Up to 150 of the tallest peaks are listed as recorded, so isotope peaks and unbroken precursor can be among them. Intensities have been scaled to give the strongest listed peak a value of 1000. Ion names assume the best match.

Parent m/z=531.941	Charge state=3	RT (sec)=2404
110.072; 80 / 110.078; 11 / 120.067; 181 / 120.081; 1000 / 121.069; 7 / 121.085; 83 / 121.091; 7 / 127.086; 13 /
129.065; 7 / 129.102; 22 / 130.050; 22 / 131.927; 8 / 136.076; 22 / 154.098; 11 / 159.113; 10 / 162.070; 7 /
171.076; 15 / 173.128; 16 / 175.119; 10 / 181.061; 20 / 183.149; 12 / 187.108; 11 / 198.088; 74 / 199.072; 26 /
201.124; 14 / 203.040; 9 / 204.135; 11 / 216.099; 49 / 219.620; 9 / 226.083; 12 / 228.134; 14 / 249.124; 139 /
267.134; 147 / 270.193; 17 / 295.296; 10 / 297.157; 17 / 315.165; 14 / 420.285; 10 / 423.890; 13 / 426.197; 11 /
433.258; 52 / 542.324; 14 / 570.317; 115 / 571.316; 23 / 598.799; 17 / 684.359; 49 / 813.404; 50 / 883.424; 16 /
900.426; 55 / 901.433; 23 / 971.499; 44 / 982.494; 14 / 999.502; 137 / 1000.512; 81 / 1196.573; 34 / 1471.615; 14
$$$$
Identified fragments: [(110.07, "imm(H)"), (120.07, "y1"), (120.08, "imm(F)"), (121.07, "y1 M+1"), (121.09, "imm(F) M+1"), (127.09, "b2-NH3²⁺"), (136.08, "imm(Y)"), (159.11, "internal-SV-CO"), (173.13, "internal-SL-CO"), (187.11, "internal-SV"), (198.09, "internal-QS-H2O"), (201.12, "internal-SL"), (216.10, "internal-QS"), (228.13, "internal-VQ"), (249.12, "y2-H2O"), (267.13, "y2"), (270.19, "b2"), (297.16, "internal-SVQ-H2O"), (315.17, "internal-SVQ"), (433.26, "b3"), (542.32, "a4"), (570.32, "b4"), (571.32, "b4 M+1"), (598.80, "b10-H2O²⁺"), (684.36, "b5"), (813.40, "b6"), (900.43, "b7"), (901.43, "b7 M+1"), (999.50, "b8"), (1000.51, "b8 M+1"), (1196.57, "b10-H2O")]
Shortlist:
1) RIYHNESVQSLFT	confident
Modifications: none
Bonds covered: 9 of 12
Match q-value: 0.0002
Organism: Helicobacter pylori
Neutral mass: 1592.801 Da
Order taken from the database: R1-I2, Q9-L11

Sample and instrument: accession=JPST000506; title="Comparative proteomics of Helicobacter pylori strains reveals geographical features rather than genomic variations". Sample conditions: organism: Helicobacter pylori. The digesting enzyme was trypsin.